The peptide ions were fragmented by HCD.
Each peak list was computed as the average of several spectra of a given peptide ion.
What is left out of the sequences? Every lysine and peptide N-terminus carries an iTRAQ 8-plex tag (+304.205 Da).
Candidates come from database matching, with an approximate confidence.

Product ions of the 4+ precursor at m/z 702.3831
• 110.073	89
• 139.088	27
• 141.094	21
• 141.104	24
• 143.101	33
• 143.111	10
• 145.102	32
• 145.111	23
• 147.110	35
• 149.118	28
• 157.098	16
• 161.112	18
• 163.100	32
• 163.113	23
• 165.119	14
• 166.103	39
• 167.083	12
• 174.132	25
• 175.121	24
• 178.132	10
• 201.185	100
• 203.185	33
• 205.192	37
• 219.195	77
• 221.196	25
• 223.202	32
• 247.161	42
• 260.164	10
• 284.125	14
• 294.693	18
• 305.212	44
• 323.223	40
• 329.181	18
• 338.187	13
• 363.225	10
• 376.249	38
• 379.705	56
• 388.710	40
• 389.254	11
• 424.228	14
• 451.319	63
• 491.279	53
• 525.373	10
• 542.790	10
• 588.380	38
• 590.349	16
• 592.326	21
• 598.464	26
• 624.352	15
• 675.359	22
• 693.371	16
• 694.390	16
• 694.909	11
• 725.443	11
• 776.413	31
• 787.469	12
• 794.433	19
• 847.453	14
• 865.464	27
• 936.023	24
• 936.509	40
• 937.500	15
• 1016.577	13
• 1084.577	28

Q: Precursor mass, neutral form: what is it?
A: Applying (m/z − 1.00728) × 4 yields 2805.503 Da.

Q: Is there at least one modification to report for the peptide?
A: No.

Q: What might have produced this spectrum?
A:
1) ADTTTAAPADAKPMMHHK (very strong, 99%)

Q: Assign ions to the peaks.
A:
* 451.319 = y1
* 588.380 = y2
* 294.693 = y2^2
* 725.443 = y3
* 363.225 = y3^2
* 1084.577 = y6
* 542.790 = y6^2
* 936.023 = y11^2
* 624.352 = y11^3
* 376.249 = b1
* 491.279 = b2
* 592.326 = b3
* 693.371 = b4
* 794.433 = b5
* 865.464 = b6
* 936.509 = b7
* 675.359 = b4-H2O
* 776.413 = b5-H2O
* 847.453 = b6-H2O
* 284.125 = int. PAD
* 787.469 = int. PADAK
* 110.073 = immonium H
* 305.212 = whole tag
* 937.500 = b7 isotope

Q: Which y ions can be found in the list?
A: y1, y2, y3, y6 and y11.

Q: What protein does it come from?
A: Periplasmic chaperone Spy (spy, P77754), residues 24 to 41.